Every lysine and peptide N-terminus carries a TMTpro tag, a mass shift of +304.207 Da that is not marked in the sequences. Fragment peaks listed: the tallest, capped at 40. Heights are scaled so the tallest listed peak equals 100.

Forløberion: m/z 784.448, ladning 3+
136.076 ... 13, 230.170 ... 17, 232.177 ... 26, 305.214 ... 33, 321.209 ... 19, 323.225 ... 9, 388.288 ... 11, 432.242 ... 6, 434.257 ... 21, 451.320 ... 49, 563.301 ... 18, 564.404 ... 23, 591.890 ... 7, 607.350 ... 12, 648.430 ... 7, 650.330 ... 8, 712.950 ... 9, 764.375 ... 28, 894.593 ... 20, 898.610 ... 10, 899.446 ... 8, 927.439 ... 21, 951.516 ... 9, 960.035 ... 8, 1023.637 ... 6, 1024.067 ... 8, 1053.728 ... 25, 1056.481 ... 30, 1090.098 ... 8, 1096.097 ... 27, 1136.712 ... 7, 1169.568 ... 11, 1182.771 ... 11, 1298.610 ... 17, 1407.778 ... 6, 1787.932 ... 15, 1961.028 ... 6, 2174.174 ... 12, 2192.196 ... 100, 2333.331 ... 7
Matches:
#1 EESNYELEGKIK, firm
PTMs: only the fixed ones | Intensity explained: 51% | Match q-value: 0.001 | Order not shown by the fragments: G9-K10
Explained peaks:
136.076 ... 13 (immonium Y), 230.170 ... 17 (?), 232.177 ... 26 (?), 305.214 ... 33 (cleaved tag), 321.209 ... 19 (?), 323.225 ... 9 (?), 388.288 ... 11 (?), 432.242 ... 6 (?), 434.257 ... 21 (b1), 451.320 ... 49 (y1), 563.301 ... 18 (b2), 564.404 ... 23 (y2), 591.890 ... 7 (y5++), 607.350 ... 12 (?), 648.430 ... 7 (y6++), 650.330 ... 8 (b3), 712.950 ... 9 (y7++), 764.375 ... 28 (b4), 894.593 ... 20 (?), 898.610 ... 10 (?), 899.446 ... 8 (a5), 927.439 ... 21 (b5), 951.516 ... 9 (?), 960.035 ... 8 (?), 1023.637 ... 6 (?), 1024.067 ... 8 (?), 1053.728 ... 25 (y4), 1056.481 ... 30 (b6), 1090.098 ... 8 (?), 1096.097 ... 27 (?), 1136.712 ... 7 (?), 1169.568 ... 11 (b7), 1182.771 ... 11 (y5), 1298.610 ... 17 (b8), 1407.778 ... 6 (?), 1787.932 ... 15 (b10), 1961.028 ... 6 (?), 2174.174 ... 12 (?), 2192.196 ... 100 (?), 2333.331 ... 7 (?)

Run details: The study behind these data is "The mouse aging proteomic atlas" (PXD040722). The specimen is from Mus musculus. Experimental condition: strain: C57BL/6J; genotype: wild type; mixed in run: ages 6, 15, 24 and 30 months. The peptides come from proteins digested with trypsin. Run on Orbitrap Fusion Lumos.